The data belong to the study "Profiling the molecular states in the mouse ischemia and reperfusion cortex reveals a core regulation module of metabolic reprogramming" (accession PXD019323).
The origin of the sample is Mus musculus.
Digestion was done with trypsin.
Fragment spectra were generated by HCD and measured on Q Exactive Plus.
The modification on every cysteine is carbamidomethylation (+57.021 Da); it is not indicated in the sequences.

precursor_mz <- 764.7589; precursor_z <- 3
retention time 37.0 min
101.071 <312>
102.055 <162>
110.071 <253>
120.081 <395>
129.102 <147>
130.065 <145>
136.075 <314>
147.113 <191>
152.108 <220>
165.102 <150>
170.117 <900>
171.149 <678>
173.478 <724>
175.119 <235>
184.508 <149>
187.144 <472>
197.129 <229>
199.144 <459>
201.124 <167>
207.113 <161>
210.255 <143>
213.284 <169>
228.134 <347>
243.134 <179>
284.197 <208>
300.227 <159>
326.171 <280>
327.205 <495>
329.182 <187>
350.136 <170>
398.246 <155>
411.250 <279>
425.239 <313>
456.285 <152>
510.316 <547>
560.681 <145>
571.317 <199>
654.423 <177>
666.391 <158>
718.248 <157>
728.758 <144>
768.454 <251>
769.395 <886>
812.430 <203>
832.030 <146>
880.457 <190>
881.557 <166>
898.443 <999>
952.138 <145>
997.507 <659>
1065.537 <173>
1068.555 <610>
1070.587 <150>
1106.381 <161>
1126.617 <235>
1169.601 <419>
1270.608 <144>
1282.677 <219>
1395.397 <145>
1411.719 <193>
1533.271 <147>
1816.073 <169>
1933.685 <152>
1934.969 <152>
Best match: VVQLK(hib)NLELTAVEGSDVHVR (prob. 90%)
Modified residues: hydroxyisobutyrylation on K5
Formula: C100H170N28O33
Monoisotopic mass: 2291.2485 Da
Matched intensity: 49%
Cleavages seen: 14 of 19
From protein: Enoyl-[acyl-carrier-protein] reductase, mitochondrial (Mecr, Q9DCS3)
Position in protein: 57-76
Neutral mass: 2291.255 Da
Peak labels:
101.07  immonium Q
102.06  immonium E
110.07  immonium H
171.15  a(2)+
175.12  y(1)+
199.14  b(2)+
228.13  int VQ
243.13  int LE
327.21  b(3)+
329.18  int K(hib)N
411.25  y(3)+
456.29  int QLK(hib)
510.32  y(4)+
654.42  b(5)+
768.45  b(6)+
769.40  y(7)+
881.56  b(7)+
898.44  y(8)+
997.51  y(9)+
1068.56  y(10)+
1169.60  y(11)+
1282.68  y(12)+
1411.72  y(13)+